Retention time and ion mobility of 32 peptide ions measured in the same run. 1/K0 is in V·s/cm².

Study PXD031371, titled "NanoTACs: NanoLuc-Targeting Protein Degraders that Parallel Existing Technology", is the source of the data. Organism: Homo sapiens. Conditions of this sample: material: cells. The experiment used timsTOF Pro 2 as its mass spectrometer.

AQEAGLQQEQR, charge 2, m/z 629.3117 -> 1/K0 0.878, RT 14.4 min
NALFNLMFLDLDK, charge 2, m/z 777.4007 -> 1/K0 1.029, RT 112.7 min
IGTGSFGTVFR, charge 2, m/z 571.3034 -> 1/K0 0.865, RT 74.5 min
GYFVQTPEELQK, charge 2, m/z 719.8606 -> 1/K0 0.969, RT 70.3 min
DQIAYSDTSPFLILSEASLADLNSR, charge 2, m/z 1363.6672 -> 1/K0 1.338, RT 114.7 min
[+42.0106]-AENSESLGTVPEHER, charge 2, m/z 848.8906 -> 1/K0 1.045, RT 51.9 min
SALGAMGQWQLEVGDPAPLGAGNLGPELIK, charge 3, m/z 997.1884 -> 1/K0 0.993, RT 109.0 min
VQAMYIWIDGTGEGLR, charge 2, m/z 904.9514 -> 1/K0 1.084, RT 98.3 min
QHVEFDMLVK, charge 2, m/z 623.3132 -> 1/K0 0.920, RT 67.5 min
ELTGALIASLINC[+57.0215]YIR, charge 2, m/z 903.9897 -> 1/K0 1.094, RT 115.3 min
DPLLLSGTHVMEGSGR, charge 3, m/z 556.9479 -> 1/K0 0.841, RT 73.4 min
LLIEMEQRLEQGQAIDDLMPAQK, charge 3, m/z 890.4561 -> 1/K0 1.104, RT 99.5 min
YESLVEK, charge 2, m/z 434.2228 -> 1/K0 0.784, RT 38.5 min
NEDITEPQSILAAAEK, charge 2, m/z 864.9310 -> 1/K0 1.033, RT 86.0 min
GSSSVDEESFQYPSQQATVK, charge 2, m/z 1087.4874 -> 1/K0 1.144, RT 64.4 min
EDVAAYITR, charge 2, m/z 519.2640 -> 1/K0 0.828, RT 59.7 min
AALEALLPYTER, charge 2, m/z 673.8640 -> 1/K0 0.941, RT 88.6 min
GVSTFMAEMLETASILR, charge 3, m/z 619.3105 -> 1/K0 0.874, RT 115.7 min
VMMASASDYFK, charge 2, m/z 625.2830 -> 1/K0 0.946, RT 72.5 min
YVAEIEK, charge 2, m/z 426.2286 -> 1/K0 0.777, RT 38.3 min
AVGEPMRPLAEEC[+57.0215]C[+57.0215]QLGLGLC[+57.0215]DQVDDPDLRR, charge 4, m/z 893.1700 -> 1/K0 0.994, RT 91.2 min
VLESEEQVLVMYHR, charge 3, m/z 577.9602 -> 1/K0 0.856, RT 76.0 min
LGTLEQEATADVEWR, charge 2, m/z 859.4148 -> 1/K0 1.047, RT 85.5 min
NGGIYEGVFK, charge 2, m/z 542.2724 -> 1/K0 0.837, RT 64.7 min
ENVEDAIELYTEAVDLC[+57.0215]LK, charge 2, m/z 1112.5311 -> 1/K0 1.214, RT 112.7 min
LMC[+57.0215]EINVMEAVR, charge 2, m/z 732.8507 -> 1/K0 0.961, RT 87.1 min
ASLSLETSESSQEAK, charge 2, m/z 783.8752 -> 1/K0 1.004, RT 48.2 min
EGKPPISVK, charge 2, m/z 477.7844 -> 1/K0 0.862, RT 33.3 min
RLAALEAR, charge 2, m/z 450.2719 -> 1/K0 0.803, RT 34.5 min
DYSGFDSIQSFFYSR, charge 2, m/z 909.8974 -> 1/K0 1.096, RT 107.7 min
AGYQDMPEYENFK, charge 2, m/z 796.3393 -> 1/K0 1.017, RT 70.9 min
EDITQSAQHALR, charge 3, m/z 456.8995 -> 1/K0 0.766, RT 49.1 min